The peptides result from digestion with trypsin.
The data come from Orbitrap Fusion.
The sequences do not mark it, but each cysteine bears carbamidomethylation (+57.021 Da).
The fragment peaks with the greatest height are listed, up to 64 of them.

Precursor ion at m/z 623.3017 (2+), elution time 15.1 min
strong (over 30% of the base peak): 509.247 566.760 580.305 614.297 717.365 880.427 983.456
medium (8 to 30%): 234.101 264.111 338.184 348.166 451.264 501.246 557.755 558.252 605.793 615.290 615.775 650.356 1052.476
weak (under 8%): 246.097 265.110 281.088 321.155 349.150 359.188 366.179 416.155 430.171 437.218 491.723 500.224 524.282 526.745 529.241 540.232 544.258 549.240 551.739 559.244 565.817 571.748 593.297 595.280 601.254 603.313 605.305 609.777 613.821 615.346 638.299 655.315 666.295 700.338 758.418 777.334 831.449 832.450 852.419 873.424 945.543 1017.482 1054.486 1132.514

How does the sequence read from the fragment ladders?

The 2+ precursor at m/z 623.3017 corresponds to a neutral mass of 1244.589 Da.

y ions read from the C-terminal end; the starting point is water plus a proton (19.018):
y2 338.184: +319.166 = a gap that may be R + Y (this step gives no order)
y3 451.264: +113.080 = L/I
y4 580.305: +129.041 = E
y5 717.365: +137.060 = H
y6 880.427: +163.062 = Y
y7 1017.482: +137.055 = H
y8 1132.514: +115.032 = a mass that would fit D
From the end of the y ladder to the whole peptide (MH+): 113.08 = L/I

The b ladder begins at 1.007 (a proton) and is read from the N-terminus:
b? 366.179: +365.172 = residues not identified by this step
b? 529.241: +163.062 = Y
b? 666.295: +137.054 = H

Combined: L[115.032 Da]HYHEL[319.166 Da]. These steps give only the mass of each gap. Read L as L or I.

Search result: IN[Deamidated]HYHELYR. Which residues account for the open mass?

115.032 = N[Deamidated] (calculated 115.027)
319.166 = YR (calculated 319.164)
Whole peptide: calculated 1244.594 Da, measured 1244.589.

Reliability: confident, 99%
What each peak is:
ion	m/z
y2-NH3+	321.155
y2+	338.184
b3-H2O+	348.166
b3-NH3+	349.150
y5++	359.188
b3+	366.179
N[Deamidated]HY internal	416.155
YHE internal	430.171
y3+	451.264
a4+	501.246
y7++	509.247
b4+	529.241
y8-H2O++	557.755
y8-NH3++	558.252
y8++	566.760
y4+	580.305
prec-H2O++	614.297
a5+	638.299
b5+	666.295
y5-NH3+	700.338
y5+	717.365
b6-H2O+	777.334
y6+	880.427
y7+	1017.482
y8+	1132.514